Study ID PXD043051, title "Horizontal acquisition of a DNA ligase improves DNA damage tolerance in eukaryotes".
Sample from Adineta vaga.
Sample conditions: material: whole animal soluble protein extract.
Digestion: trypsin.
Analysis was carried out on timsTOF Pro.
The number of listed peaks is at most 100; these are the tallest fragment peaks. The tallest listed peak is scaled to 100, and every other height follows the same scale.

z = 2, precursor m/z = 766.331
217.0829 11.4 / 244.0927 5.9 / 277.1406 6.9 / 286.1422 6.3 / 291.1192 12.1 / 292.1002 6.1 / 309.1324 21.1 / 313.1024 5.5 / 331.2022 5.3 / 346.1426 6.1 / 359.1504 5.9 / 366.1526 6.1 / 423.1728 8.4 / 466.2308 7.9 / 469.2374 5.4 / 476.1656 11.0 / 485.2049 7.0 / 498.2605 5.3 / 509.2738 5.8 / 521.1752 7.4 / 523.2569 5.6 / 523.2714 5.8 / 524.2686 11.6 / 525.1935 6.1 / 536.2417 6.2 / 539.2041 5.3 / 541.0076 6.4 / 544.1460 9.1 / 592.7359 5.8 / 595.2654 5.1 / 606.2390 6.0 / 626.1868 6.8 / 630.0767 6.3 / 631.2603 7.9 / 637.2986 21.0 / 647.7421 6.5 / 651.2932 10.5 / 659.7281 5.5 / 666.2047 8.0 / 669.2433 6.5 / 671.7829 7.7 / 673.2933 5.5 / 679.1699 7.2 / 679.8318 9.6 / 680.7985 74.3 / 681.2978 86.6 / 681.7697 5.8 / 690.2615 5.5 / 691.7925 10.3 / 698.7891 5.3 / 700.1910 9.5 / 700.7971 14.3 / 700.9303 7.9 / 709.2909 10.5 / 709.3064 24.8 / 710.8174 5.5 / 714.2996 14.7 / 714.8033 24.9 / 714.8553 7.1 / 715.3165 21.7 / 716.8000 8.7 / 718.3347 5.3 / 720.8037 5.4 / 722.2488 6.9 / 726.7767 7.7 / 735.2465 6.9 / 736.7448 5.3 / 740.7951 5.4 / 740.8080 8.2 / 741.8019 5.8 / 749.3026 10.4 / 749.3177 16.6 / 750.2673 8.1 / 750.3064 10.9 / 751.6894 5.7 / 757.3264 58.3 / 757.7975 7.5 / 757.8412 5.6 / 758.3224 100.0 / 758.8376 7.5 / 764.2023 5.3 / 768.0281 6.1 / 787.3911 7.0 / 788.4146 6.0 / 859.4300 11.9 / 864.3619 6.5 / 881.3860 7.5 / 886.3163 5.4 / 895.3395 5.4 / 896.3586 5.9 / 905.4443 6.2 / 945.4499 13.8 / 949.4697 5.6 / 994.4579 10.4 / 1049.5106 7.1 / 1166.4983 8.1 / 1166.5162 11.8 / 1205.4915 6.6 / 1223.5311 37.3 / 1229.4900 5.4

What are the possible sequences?
NGHAGDVDENGYQR (good)

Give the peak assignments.
523.2569 y4, 637.2986 y5, 881.3860 y7, 1223.5311 y11, 680.7985 y12++, 709.3064 y13++, 309.1324 b3, 651.2932 b7, 895.3395 b9, 1229.4900 b12, 749.3177 y6-NH3, 864.3619 y7-NH3, 671.7829 y12-H2O++, 700.7971 y13-NH3++, 291.1192 b3-H2O, 292.1002 b3-NH3, 525.1935 b11-NH3++, 606.2390 b12-H2O++, 757.3264 precursor-H2O++, 244.0927 AGD internal, 681.2978 y12++ isotope

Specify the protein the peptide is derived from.
UBA domain-containing protein (EDS130_LOCUS12882, A0A814E1H5, Adineta ricciae), residues 107 to 120; number of other genes with the same peptide: 2.

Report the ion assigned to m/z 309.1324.
m/z 309.1324 = b3; the first 3 residues (NGH), charge 1+.

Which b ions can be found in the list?
b3, b7, b9 and b12.